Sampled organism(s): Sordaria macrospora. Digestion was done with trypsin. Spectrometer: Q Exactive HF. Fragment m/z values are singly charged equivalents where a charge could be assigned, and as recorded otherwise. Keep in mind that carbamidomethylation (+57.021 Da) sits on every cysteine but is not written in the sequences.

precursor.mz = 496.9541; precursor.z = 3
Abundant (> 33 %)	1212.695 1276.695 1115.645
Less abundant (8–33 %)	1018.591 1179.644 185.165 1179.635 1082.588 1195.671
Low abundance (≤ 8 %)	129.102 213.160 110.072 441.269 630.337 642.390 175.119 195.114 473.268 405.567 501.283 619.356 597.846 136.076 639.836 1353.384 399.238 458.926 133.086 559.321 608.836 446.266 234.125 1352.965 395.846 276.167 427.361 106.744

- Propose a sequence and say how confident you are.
  LVPPHM(+15.99)RPVLASR, probability 99%

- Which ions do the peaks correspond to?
  y1+ 175.119, y6+ 642.390, y8++ 473.268, y9+ 1082.588, y10+ 1179.644, y11+ 1276.695, b2+ 213.160, y8-CH4SO++ 441.269, y9-CH4SO+ 1018.591, y10-CH4SO+ 1115.645, y11-CH4SO+ 1212.695, y11-NH3++ 630.337, a2+ 185.165, int. PP 195.114, Imm-H 110.072

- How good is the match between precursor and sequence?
  The theoretical m/z is 496.9538, which gives an error of +0.7 ppm.

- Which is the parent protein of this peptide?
  Protein kinase domain-containing protein (SMACR_04408, A0A8S8ZN98), residues 341 to 353.

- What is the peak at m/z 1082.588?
  What appears at m/z 1082.588 is y9+, namely the last 9 residues (HMRPVLASR), charge 1+.

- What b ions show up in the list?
  b2.